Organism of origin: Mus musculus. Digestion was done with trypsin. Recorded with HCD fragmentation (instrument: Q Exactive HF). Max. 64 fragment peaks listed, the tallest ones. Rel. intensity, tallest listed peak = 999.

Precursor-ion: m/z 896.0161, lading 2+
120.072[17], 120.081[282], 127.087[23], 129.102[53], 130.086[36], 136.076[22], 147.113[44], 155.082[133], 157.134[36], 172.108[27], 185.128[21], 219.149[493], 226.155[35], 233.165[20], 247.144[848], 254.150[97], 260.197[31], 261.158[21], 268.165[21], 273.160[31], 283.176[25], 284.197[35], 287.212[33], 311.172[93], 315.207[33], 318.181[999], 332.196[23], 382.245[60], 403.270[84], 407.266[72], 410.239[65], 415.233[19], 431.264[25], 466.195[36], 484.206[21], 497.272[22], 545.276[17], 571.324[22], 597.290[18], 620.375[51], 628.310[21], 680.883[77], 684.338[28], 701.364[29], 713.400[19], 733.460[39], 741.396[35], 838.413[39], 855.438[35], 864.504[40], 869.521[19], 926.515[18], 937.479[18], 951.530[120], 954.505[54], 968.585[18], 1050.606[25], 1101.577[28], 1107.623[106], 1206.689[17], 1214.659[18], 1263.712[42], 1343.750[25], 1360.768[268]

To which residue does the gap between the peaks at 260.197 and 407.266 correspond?
It works out to 147.069, which fits phenylalanine (F) (residue mass 147.068).

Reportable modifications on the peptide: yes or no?
No modification to report.

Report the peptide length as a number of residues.
17 residues long.

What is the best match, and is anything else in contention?
FVALPGVGVSMLNVFLK (0.99)

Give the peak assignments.
318.181 is b3; 247.144 is b2; 219.149 is a2; 120.081 is imm(F); 1360.768 is y13; 155.082 is internal PG; 951.530 is y8; 1107.623 is y10; 254.150 is internal PGV; 311.172 is internal PGVG; 403.270 is a4; 680.883 is y13^2; 407.266 is y3; 410.239 is internal PGVGV; 129.102 is y1-H2O; 620.375 is y5; 147.113 is y1; 1263.712 is y12; 864.504 is y7; 733.460 is y6; 130.086 is y1-NH3; 157.134 is internal AL-CO; 284.197 is internal VAL; 260.197 is y2; 431.264 is b4; 1343.750 is y13-NH3; 1050.606 is y9; 127.087 is internal PG-CO; 497.272 is internal PGVGVS; 185.128 is internal AL; 261.158 is internal FL; 268.165 is internal LPG; 233.165 is internal FL-CO; 1206.689 is y11